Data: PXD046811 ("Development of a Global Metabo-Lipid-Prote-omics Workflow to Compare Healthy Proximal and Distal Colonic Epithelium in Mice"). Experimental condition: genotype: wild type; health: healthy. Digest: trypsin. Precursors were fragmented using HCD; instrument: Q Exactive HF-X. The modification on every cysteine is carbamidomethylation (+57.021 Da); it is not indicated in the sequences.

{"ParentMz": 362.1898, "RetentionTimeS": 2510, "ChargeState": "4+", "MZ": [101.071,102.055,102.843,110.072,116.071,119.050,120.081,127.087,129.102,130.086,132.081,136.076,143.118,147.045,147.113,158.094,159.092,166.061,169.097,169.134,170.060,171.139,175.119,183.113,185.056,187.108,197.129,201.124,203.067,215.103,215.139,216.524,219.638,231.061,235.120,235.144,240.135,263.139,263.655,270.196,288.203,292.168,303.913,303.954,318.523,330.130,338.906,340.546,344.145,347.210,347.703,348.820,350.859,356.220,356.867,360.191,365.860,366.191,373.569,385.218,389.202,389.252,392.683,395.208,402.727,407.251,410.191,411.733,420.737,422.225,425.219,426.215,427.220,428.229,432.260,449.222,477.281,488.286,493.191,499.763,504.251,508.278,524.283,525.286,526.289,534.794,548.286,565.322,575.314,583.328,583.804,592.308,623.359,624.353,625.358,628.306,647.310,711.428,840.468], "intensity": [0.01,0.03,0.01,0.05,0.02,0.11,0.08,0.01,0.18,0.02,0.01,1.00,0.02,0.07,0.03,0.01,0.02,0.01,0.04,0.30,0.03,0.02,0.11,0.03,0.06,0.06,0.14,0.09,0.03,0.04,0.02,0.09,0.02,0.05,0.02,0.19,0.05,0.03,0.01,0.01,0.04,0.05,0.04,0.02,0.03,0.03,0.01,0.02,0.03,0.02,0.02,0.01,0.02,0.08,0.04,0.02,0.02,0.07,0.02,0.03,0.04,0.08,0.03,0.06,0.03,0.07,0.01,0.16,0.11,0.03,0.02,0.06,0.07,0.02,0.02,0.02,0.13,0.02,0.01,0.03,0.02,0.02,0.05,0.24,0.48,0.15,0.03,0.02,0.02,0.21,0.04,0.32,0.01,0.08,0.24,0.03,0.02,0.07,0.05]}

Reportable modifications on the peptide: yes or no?
No, there is none to report.

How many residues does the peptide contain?
The peptide has 12 residues.

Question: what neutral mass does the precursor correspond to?
First m/z − 1.00728, then × 4: 1444.730 Da.

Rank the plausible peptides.
1) YVDDIEKGHTLR [99%]

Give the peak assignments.
y1 175.12, y2 288.20, y3 389.25, y4²⁺ 263.66, y5 583.33, y5²⁺ 292.17, y6 711.43, y6²⁺ 356.22, y7 840.47, y7²⁺ 420.74, y8²⁺ 477.28, y8³⁺ 318.52, y9²⁺ 534.79, y9³⁺ 356.87, y10²⁺ 592.31, y10³⁺ 395.21, y11³⁺ 428.23, b2 263.14, b4 493.19, y1-NH3 158.09, y5-H2O 565.32, y6-H2O²⁺ 347.21, y6-NH3²⁺ 347.70, y7-H2O²⁺ 411.73, a2 235.14, VD-CO internal 187.11, TL-H2O internal 197.13, DD-CO internal 203.07, VD internal 215.10, TL internal 215.14, DD internal 231.06, VDD internal 330.13, DDI internal 344.15, immonium E 102.06, immonium H 110.07, immonium Y 136.08

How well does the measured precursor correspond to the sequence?
The deviation from the calculated m/z of 362.1900 is -0.7 ppm.

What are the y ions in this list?
y1, y2, y3, y4, y5, y6, y7, y8, y9, y10 and y11.

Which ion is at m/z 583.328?
mz=583.328; ion=y5; description=the last 5 residues (GHTLR), charge 1+

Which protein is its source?
KN motif and ankyrin repeat domain-containing protein 2 (Kank2, Q8BX02), residues 49 to 60.